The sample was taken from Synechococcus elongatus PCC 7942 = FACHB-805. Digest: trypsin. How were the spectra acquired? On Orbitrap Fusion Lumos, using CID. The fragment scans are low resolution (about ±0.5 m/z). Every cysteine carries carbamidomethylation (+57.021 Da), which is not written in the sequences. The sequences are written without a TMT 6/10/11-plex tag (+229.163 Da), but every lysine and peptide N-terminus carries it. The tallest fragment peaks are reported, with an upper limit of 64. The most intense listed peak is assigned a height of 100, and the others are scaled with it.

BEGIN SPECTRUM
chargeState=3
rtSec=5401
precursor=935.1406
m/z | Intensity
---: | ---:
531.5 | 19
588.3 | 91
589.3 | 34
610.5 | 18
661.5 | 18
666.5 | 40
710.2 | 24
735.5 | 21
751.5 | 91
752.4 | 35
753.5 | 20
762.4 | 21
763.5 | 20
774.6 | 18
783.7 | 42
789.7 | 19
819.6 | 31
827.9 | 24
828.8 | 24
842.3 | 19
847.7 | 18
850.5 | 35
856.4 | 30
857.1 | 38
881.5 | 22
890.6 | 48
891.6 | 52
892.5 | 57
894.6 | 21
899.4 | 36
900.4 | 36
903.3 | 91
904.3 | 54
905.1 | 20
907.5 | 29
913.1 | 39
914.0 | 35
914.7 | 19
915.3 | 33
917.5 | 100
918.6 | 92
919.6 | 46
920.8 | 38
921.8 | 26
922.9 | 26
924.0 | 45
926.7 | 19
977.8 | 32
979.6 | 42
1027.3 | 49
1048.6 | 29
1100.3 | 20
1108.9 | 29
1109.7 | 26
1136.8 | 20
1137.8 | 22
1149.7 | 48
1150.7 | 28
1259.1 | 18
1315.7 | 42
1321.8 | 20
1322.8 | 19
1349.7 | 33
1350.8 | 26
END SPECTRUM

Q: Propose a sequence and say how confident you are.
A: SSWTAQSASTLSFAGLEVYGNELR
Reliability: confident, 99%
Lower-ranked matches: none

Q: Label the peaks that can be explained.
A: y4 = 531.5, y5 = 588.3, y5 isotope = 589.3, b12-H2O++ = 710.2, y6 = 751.5, y6 isotope = 752.4, b5 = 762.4, b14++ = 827.9, b15-H2O++ = 847.7, y7 = 850.5, b15++ = 856.4, b6 = 890.6, b16++ = 913.1, b17++ = 977.8, y8 = 979.6, b18++ = 1027.3, b8 = 1048.6, b19++ = 1108.9, y10 = 1149.7, y10 isotope = 1150.7, a11 = 1321.8, b11 = 1349.7, b11 isotope = 1350.8